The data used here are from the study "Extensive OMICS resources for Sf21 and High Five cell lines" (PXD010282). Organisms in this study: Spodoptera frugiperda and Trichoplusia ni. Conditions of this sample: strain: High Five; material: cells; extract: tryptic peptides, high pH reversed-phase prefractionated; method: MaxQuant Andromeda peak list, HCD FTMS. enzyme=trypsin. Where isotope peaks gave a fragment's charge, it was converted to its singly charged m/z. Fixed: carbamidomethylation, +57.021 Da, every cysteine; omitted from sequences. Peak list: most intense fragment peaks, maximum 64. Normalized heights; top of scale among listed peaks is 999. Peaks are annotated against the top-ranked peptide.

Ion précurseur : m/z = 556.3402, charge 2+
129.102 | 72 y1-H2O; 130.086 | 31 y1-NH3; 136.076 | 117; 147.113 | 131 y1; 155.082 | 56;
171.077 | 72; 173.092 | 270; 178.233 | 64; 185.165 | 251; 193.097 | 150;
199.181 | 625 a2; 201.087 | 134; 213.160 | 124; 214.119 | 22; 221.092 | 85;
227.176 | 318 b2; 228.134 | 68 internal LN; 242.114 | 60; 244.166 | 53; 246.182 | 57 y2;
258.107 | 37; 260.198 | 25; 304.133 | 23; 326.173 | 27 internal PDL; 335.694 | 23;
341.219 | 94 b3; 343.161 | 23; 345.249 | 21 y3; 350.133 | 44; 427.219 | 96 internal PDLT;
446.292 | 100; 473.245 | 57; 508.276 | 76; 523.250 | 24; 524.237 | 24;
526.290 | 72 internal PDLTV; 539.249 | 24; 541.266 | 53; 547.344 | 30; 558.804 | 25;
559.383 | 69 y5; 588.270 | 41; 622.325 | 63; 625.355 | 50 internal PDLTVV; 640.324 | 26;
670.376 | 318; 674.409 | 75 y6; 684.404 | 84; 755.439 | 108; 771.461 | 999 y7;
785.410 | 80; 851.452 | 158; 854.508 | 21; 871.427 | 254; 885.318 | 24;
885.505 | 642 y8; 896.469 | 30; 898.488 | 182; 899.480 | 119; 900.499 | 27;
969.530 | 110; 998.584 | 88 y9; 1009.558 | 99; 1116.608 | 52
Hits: {"LLNPDLTVVK": "99%"}
Modified residues: none
Precursor mass error: +0.9 ppm
Matched intensity: 48%
Bonds covered: 8 of 9
Measured neutral mass: 1110.666 Da
Residues whose order the peaks leave open: L6-T7